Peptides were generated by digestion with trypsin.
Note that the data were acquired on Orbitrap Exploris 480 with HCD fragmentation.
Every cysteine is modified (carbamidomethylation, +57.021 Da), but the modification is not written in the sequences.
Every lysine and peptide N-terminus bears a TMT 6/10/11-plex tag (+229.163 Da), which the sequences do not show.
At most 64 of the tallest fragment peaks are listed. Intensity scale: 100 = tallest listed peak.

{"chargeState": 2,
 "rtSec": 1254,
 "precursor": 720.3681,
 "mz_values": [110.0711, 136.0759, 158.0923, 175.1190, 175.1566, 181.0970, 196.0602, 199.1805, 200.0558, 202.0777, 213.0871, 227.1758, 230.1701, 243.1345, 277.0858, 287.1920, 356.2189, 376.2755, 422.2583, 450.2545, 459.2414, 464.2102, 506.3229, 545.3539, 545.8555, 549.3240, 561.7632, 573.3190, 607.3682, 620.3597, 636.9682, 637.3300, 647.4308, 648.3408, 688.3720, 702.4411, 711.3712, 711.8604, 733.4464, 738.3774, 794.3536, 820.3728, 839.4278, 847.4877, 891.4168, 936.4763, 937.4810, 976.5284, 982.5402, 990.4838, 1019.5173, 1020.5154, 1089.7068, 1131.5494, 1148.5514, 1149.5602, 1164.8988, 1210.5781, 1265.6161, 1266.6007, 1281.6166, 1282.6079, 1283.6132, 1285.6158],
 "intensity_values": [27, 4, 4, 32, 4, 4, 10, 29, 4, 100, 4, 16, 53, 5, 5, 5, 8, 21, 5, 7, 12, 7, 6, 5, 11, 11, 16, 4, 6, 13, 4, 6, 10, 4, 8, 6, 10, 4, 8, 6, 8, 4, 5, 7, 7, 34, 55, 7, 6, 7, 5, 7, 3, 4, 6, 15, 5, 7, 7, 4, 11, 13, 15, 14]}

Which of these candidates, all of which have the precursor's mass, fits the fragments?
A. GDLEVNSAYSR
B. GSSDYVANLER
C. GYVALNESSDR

Select C (GYVALNESSDR). b and y ions with a match: 3 for A, 3 for B and 13 for C.

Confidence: firm
Annotated peaks:
  230.1701 cleaved tag
  175.1190 y(1)
  620.3597 b(4)
  549.3240 b(3)
  711.3712 prec-H2O^2+
  733.4464 b(5)
  1265.6161 b(10)
  464.2102 y(4)
  990.4838 y(9)
  450.2545 b(2)
  891.4168 y(8)
  847.4877 b(6)
  976.5284 b(7)
  287.1920 b(1)
  422.2583 a(2)
  711.8604 prec-NH3^2+
  136.0759 imm(Y)
  820.3728 y(7)
  158.0923 y(1)-NH3